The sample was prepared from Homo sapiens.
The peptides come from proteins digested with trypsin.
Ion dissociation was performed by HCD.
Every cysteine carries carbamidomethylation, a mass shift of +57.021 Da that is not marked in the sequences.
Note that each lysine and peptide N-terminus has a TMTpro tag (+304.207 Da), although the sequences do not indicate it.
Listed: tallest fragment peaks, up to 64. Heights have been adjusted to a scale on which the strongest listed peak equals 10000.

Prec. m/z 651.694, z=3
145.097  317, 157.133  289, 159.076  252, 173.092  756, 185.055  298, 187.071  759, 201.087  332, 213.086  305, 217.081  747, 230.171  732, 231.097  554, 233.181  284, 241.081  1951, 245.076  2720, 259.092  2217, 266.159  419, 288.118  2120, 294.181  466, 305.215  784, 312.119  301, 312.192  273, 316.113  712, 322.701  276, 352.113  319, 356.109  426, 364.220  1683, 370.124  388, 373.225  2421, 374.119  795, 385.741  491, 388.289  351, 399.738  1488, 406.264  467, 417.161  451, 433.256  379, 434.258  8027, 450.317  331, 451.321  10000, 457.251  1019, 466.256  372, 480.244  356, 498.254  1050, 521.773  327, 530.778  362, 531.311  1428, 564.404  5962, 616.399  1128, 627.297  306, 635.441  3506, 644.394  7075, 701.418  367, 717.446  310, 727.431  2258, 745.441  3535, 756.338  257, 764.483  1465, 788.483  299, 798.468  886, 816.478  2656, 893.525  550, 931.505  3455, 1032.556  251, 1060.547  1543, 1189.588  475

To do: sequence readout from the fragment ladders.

Neutral mass 1952.060 Da (precursor m/z 651.694, 3+).

y-ion series, C-terminus onward, starting at 19.018 (water plus a proton):
y1 451.321: +432.303 = K(+304.21)
y2 564.404: +113.083 = L/I
y3 635.441: +71.037 = A
y4 764.483: +129.042 = E
y5 893.525: +129.042 = E
From the final y ion to the full peptide (MH+): 1059.54 = residues left unassigned

Series: b; read from: N-terminus; start: a proton (1.007):
b1 434.258: +433.251 = E with the terminal +304.21
b2 531.311: +97.053 = P
b3 644.394: +113.083 = L/I
b4 745.441: +101.047 = T
b5 816.478: +71.037 = A
b6 931.505: +115.027 = D
b7 1060.547: +129.042 = E
b8 1189.588: +129.041 = E

The sequence assigned to this spectrum is EPLTADEEEALK, and its computed mass is 1952.060 Da. The ladders do not distinguish L from I.

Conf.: 99%
What each peak is: y1+ at 451.32, b1+ at 434.26, b3+ at 644.39, y2+ at 564.40, b4+ at 745.44, y3+ at 635.44, b6+ at 931.51, int. DE at 245.08, b5+ at 816.48, b4-H2O+ at 727.43, int. EE at 259.09, int. TAD at 288.12, int. EE-H2O at 241.08, b7+ at 1060.55, y4+ at 764.48, b2+ at 531.31, a3+ at 616.40, int. PLTAD at 498.25, b5-H2O+ at 798.47, int. DEE at 374.12, intact tag at 305.22, int. AD at 187.07, int. TA at 173.09, int. DE-CO at 217.08, int. ADE at 316.11, int. EE-CO at 231.10, y5+ at 893.53, b8+ at 1189.59, a1+ at 406.26, int. PLT-H2O at 294.18, int. TADE at 417.16, int. DEE-H2O at 356.11, int. EA at 201.09, int. TA-CO at 145.10, a4+ at 717.45, int. PLTADE at 627.30, a5+ at 788.48, int. PLT at 312.19, int. AD-CO at 159.08, a7+ at 1032.56